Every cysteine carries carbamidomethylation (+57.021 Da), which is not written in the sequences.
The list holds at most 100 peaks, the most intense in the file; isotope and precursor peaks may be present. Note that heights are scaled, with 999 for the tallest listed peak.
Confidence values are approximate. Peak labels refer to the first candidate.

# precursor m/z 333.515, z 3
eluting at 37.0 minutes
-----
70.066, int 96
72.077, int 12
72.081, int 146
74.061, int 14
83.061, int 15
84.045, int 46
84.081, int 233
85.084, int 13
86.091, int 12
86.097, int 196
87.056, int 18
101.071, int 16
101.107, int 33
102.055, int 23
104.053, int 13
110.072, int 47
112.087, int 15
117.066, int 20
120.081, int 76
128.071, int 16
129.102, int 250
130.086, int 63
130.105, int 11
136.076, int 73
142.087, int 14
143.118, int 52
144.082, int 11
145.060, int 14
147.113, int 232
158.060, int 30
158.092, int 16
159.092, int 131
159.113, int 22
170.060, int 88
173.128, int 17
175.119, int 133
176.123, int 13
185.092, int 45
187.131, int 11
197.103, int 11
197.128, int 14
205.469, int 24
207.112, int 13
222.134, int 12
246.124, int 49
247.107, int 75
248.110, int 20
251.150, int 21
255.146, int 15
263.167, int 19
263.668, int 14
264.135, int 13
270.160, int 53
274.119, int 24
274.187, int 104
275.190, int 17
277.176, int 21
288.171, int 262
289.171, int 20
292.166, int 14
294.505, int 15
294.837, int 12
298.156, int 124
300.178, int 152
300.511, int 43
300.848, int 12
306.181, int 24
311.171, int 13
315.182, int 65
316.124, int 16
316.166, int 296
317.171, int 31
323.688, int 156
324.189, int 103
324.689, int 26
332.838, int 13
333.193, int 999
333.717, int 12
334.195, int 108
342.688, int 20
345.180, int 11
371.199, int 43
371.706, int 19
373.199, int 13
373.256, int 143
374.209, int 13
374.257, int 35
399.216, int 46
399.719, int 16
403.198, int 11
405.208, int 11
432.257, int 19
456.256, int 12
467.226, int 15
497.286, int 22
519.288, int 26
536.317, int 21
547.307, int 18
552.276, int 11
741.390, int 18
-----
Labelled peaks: y1 (147.11), y1²⁺ (74.06), y5 (547.31), y6²⁺ (342.69), y7 (741.39), y7²⁺ (371.20), y9²⁺ (456.26), b2 (145.06), y1-H2O (129.10), y1-NH3 (130.09), a2 (117.07), imm E-H2O (84.05), imm K-NH3 (84.08), imm L/I (86.10), imm K (101.11), imm E (102.06), imm H (110.07), imm K-NH3 isotope (85.08), y1-H2O isotope (130.11)
Top candidate: SGIGHEASLK (99%)
Modifications: none
Molecular formula: C42H71N13O15
Share of listed intensity explained: 22%
Backbone bonds with an ion: 6 of 9

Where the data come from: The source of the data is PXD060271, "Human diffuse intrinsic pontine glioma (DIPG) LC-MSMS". Organism of origin: Homo sapiens. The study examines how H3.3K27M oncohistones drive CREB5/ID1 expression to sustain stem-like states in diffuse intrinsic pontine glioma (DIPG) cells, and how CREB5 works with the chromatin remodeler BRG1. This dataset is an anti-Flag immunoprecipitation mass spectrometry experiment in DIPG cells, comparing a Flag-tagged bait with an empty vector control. Recorded for this sample: material: cells; extract: anti-Flag immunoprecipitation. The digesting enzyme was trypsin. Fragmentation was carried out by HCD, with Q Exactive HF as the instrument.